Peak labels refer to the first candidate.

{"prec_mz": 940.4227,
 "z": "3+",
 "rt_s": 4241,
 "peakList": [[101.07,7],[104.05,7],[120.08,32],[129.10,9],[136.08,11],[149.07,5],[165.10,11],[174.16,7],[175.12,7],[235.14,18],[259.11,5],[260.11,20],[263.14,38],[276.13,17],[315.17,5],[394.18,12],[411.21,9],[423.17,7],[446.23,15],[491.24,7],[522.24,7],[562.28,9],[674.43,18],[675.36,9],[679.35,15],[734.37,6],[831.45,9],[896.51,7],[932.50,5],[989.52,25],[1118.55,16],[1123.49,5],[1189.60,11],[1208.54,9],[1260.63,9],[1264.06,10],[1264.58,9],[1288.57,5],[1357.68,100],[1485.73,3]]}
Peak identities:
- Imm-F, 120.08
- b2, 276.13
- y4, 446.23
- y24-NH3^2, 1264.06
- y23^2, 1208.54
- Imm-Q, 101.07
- y1, 175.12
- b2-NH3, 259.11
- b21^2, 1123.49
Peptide matches:
1. FQQGGGFGGSQQQSHSGQQWQQPSSR | weak, 60%
Precursor neutral mass: 2818.246 Da

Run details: In terms of species, the sample is from Vibrio cholerae O1 biovar El Tor str. N16961. Experimental condition: material: cell lysate immunoprecipitate; genotype: wild type with empty vector control; treatment: anti-FLAG pull-down; medium: LB; time: mid-log phase. The digest was prepared with trypsin. The instrument was Q Exactive Plus, and the fragmentation method was HCD.